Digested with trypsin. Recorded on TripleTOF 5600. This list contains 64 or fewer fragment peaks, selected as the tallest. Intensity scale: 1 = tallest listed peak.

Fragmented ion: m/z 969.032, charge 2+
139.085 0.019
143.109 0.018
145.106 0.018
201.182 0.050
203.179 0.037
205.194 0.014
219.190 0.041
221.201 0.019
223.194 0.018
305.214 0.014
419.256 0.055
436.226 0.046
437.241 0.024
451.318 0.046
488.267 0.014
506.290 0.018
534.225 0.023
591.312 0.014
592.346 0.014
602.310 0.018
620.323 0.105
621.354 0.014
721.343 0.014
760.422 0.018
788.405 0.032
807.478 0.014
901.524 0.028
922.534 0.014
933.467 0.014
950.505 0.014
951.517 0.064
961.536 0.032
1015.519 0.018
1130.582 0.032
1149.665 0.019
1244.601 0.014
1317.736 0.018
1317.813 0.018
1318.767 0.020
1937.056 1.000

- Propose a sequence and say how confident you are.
  [iTRAQ8plex]-NSNPALNDNLEK[iTRAQ8plex]
Conf.: 99%
Other contenders: nothing close

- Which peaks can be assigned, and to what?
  [(305.214, "intact tag"), (419.256, "b1"), (451.318, "y1"), (506.290, "b2"), (592.346, "a3"), (602.310, "b3-H2O"), (620.323, "b3"), (760.422, "a5"), (788.405, "b5"), (807.478, "y4"), (1130.582, "b8"), (1149.665, "y7"), (1244.601, "b9"), (1317.736, "y9"), (1937.056, "p")]

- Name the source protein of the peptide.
  Chloride intracellular channel protein 1 (CLIC1, O00299), residues 120 to 131.

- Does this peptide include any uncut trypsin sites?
  No.

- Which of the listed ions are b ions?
  b1, b2, b3, b5, b8 and b9.